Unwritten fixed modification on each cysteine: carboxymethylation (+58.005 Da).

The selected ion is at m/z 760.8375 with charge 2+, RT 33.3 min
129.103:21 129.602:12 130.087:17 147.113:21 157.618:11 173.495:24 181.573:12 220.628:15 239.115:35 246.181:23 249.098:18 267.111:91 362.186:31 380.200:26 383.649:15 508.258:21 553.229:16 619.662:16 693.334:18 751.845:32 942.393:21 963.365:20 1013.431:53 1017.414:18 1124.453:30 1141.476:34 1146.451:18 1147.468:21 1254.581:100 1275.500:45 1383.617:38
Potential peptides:
#1 HELQANCYEEVK (0.99)
Modifications: only the fixed ones; Molecular formula: C64H97N17O24S; Calculated monoisotopic mass: 1519.6613 Da; Error: -0.6 ppm; Share of listed intensity explained: 82%; Bond coverage: 10 of 11; From protein: Cofilin-1 (Cfl1, P18760); Protein positions: 133-144; Taxon: Mus musculus
Marked peaks:
129.103 21 y1-H2O
129.602 12 unknown
130.087 17 y1-NH3
147.113 21 y1
157.618 11 unknown
173.495 24 unknown
181.573 12 unknown
220.628 15 unknown
239.115 35 a2
246.181 23 y2
249.098 18 b2-H2O
267.111 91 b2
362.186 31 b3-H2O
380.200 26 b3
383.649 15 unknown
508.258 21 b4
553.229 16 unknown
619.662 16 unknown
693.334 18 b6
751.845 32 prec-H2O²⁺
942.393 21 y7
963.365 20 unknown
1013.431 53 y8
1017.414 18 b8
1124.453 30 y9-NH3
1141.476 34 y9
1146.451 18 b9
1147.468 21 unknown
1254.581 100 y10
1275.500 45 b10
1383.617 38 y11

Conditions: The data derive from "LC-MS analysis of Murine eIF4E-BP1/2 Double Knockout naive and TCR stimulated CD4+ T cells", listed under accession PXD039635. In terms of species, the sample is from Mus musculus. Enzyme used for proteolysis: trypsin. Mass spectrometer: Orbitrap Fusion.